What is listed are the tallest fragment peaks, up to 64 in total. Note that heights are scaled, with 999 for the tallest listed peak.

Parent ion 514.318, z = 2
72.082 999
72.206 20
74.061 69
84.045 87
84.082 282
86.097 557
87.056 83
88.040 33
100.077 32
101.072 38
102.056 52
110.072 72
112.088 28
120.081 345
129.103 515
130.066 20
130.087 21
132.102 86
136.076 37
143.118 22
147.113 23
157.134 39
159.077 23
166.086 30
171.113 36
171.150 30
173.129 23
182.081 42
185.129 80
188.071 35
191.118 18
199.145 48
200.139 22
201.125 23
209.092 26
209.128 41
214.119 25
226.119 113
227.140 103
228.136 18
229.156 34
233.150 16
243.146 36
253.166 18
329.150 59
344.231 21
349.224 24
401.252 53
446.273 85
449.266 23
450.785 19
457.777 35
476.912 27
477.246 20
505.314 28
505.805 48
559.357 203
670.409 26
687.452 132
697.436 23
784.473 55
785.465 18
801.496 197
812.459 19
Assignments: 132.102 (y(1) +L) | 233.150 (y(2) +T) | 446.273 (y(4) +RG) | 559.357 (y(5) +L) | 687.452 (y(6) +K) | 344.231 (y(6)²⁺) | 801.496 (y(7) +N) | 401.252 (y(7)²⁺) | 450.785 (y(8)²⁺ +V) | 227.140 (b(2) +(fo)-VV) | 784.473 (y(7)-NH3) | 209.128 (b(2)-H2O) | 100.077 (a(1)) | 199.145 (a(2)) | 505.314 (precursor-H2O²⁺) | 505.805 (precursor-NH3²⁺) | 159.077 (int(GT)) | 214.119 (int(VN)) | 243.146 (int(NK)) | 72.082 (imm(V)) | 74.061 (imm(T)) | 84.082 (imm(K-NH3)) | 86.097 (imm(L/I)) | 87.056 (imm(N)) | 112.088 (imm(R-NH3))
Possible identities:
1) (fo)-VVNKLRGTL (probable)
Mods: formylation on the N-terminus
Molecular formula: C45H82N14O13
Calculated mass: 1026.6186 Da
Bond coverage: 7 of 8
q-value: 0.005
Organism: Nitrospira moscoviensis
Observed mass: 1026.621 Da
Order not fixed by the main ion series: R6-G7

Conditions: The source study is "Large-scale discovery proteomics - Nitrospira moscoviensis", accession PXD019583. The biological source of the sample is Nitrospira moscoviensis. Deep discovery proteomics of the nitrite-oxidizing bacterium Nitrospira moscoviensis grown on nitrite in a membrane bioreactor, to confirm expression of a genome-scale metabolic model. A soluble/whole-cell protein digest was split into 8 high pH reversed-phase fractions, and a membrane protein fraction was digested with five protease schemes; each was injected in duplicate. enzyme=chymotrypsin. Instrument for these spectra: Q Exactive.